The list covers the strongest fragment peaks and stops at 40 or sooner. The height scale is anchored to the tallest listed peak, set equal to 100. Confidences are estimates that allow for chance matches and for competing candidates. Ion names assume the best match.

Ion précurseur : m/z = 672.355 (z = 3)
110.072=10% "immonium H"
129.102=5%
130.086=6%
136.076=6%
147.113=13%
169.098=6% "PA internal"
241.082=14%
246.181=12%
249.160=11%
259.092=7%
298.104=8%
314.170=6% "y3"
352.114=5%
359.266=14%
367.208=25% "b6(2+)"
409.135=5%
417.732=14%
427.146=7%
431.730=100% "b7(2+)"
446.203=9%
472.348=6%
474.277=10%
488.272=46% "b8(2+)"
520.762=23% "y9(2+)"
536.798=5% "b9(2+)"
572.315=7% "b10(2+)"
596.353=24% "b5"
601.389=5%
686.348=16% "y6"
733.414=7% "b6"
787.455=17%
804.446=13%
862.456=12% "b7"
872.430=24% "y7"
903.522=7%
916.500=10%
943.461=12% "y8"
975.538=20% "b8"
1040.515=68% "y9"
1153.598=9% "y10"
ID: RTPLQHELPAWSERPPT
Reliability: near certain
Also possible: none
Mods: none | Elemental formula: C90H139N27O26 | Calculated monoisotopic mass: 2014.0385 Da | Precursor neutral mass: 2014.043 Da | Residues the ladder does not order: R1-Q5, S12-R14, P15-T17

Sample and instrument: The specimen is from Homo sapiens. The spectra were recorded with HCD fragmentation.